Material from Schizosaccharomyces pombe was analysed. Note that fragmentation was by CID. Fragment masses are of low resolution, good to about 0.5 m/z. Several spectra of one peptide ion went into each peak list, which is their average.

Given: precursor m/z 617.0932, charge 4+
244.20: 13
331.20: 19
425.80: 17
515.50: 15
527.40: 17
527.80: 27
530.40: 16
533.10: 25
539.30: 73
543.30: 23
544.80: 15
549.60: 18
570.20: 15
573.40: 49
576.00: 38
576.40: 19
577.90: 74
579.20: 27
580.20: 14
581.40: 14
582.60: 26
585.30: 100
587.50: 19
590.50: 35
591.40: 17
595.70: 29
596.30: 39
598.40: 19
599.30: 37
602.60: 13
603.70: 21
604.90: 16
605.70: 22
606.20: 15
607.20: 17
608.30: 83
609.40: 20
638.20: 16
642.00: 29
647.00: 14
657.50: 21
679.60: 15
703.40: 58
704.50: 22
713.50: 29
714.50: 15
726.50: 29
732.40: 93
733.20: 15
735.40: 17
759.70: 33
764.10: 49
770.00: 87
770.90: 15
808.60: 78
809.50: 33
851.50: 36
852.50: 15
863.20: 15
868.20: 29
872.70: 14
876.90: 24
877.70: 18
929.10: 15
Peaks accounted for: 244.20 y2 +PK; 331.20 y3 +S; 543.30 y5 +LV; 713.50 y7 +VA; 596.30 y11++; 647.00 y12++ +T; 872.70 y16++; 929.10 y17++ +L; 703.40 y19+++ +HL; 732.40 y20+++ +S; 770.00 y21+++ +L; 851.50 b8; 530.40 b10++ +AH; 876.90 b16++; 585.30 b16+++; 539.30 y15+++ or b15+++; 587.50 b11++ or y11-H2O++; 714.50 y7 M+1; 852.50 b8 M+1
Top candidate: SALSHLLEAHNTILDHVALVSPK 99%
Modified residues: none
Chemical formula: C110H181N31O33
Matched intensity: 37%
Cleavages seen: 13 of 22
Species: Schizosaccharomyces pombe
Stretches of unproven order: S1-A2, H5-L6, A9-H10, I13-H16, V17-A18, L19-V20, P22-K23